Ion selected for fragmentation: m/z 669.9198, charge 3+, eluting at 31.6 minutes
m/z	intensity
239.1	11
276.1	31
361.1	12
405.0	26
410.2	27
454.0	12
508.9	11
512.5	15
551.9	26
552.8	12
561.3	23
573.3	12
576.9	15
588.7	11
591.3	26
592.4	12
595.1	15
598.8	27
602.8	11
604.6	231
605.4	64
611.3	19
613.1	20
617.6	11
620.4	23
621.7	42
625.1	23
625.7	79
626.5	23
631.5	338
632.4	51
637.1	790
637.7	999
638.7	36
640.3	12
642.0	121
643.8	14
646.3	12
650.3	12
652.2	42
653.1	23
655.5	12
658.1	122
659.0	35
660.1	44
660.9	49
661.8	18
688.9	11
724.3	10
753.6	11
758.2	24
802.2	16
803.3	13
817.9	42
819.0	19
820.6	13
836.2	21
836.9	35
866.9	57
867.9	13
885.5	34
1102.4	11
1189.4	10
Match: THS(ph)REQSSQES(ph)GEETR, likely, 75%; or THSREQS(ph)SQES(ph)GEETR, unlikely, 20%
The fragments leave the site open.
Protein: Secretogranin-1 (Chgb, P16014)
Protein's organism: Mus musculus
Observed mass: 2006.738 Da
Identified fragments (top candidate):
- y2, 276.1
- b6++, 410.2
- y9++, 551.9
- b9++, 561.3
- y5, 591.3
- y5 13C, 592.4
- b10++, 625.7
- parent-H3PO4+++, 637.7
- y6, 758.2
- b14-H3PO4++, 817.9
- y14-H3PO4++, 836.2
- b14++, 866.9
- y14++, 885.5

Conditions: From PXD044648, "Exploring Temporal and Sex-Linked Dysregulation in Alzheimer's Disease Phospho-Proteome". In terms of species, the sample is from Mus musculus. Sample conditions: material: hippocampus; time: 9 months of age; extract: TiO2-enriched phosphopeptides. Digestion of the proteins employed trypsin. Instrument: LTQ Orbitrap Elite; fragmentation: CID. The fragment scans are low resolution (about ±0.5 m/z).